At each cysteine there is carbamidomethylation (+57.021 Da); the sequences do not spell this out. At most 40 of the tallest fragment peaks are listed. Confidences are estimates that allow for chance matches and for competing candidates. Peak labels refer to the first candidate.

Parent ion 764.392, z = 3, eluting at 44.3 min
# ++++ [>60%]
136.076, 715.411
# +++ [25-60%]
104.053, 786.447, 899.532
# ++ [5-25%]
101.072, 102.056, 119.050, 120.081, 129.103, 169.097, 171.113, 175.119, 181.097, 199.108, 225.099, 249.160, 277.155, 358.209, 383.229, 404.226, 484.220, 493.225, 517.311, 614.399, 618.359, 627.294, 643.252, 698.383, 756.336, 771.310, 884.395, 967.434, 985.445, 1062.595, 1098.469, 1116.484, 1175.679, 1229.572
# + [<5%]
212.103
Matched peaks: y7 at 715.411, Y immonium at 136.076, y8 at 786.447, M immonium at 104.053, y9 at 899.532, b9-18 at 967.434, b10 at 1116.484, b9 at 985.445, internal LY-28 at 249.160, y10 at 1062.595, y1 at 175.119, b11 at 1229.572, b8 at 884.395, b7 at 756.336, y7(2+) at 358.209, y6 at 618.359, internal PT-28 at 171.113, internal LY at 277.155, y5 at 517.311, y4 at 404.226, internal PT at 199.108, Q immonium at 101.072, internal AP at 169.097, internal PQGCAE at 643.252, internal PT-18 at 181.097, internal LAPT at 383.229, b10-18 at 1098.469, y11 at 1175.679, E immonium at 102.056, b6 at 627.294, y7-17 at 698.383
Proposed sequence: LPQGCAEQTMLYLAPTLAASR [98%]
Chemical formula: C99H163N27O31S2; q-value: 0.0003; Protein's organism: Equus caballus; Measured neutral mass: 2290.154 Da

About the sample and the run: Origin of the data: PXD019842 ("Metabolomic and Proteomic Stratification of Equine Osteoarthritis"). Sample from Equus caballus. Sample details: material: synovial fluid; extract: native (no depletion). The proteins had been digested by trypsin. Data were collected on Q Exactive.